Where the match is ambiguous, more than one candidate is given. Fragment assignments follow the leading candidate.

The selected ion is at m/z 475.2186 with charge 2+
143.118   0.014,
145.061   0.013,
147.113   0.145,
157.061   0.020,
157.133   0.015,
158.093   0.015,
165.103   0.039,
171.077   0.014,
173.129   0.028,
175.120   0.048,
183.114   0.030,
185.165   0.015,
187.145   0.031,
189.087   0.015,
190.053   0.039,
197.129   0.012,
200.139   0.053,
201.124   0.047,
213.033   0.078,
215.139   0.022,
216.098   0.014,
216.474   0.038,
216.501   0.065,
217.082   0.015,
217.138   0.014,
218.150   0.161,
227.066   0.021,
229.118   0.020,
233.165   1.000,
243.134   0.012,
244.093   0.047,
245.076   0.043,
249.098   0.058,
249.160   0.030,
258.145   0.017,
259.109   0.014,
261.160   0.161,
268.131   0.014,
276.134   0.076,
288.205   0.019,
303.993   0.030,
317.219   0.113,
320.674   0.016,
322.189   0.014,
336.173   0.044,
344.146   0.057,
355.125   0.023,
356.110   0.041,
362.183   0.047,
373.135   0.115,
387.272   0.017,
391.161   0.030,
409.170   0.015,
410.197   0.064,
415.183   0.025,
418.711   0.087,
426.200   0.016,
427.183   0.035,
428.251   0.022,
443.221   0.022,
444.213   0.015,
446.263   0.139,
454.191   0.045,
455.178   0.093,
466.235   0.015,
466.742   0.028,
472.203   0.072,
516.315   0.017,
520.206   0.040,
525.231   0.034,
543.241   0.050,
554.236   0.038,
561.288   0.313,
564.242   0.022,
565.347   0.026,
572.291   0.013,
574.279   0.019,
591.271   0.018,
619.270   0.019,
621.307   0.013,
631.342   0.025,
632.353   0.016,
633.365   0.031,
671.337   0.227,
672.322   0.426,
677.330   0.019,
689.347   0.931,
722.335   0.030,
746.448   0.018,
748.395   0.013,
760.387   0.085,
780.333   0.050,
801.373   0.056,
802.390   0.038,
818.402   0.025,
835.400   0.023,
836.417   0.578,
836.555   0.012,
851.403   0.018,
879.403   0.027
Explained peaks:
ion	m/z
y1-NH3+	158.093
y1+	175.120
b1+	190.053
y2+	288.205
y3+	387.272
precursor-CH4SO++	443.221
y4+	516.315
y5+	631.342
y6+	760.387
Interpretation: [+42.0106]-M[+15.9949]EDEVIR
Estimated confidence: very likely
Modifications: acetylation on the N-terminus and oxidation on M1 | Molecular formula: C38H64N10O16S | Calculated monoisotopic mass: 948.4222 Da | Matched intensity: 4% | Bond coverage: 6 of 6 | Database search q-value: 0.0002 | Taxon: Bos taurus | Neutral mass: 948.423 Da | Order not shown by the fragments: none
Apparently also in the isolation window: LFQDEVAK (2+, m/z 475.25): y1+ 147.113, y2+ 218.150, b2+ 261.160, y3+ 317.219, y4+ 446.263, y5+ 561.288, y6+ 689.347, y7+ 836.417

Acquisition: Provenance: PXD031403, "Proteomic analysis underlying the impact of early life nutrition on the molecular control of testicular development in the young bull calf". This one is from Bos taurus. Digestion was done with trypsin. Run on Q Exactive, fragmented with HCD.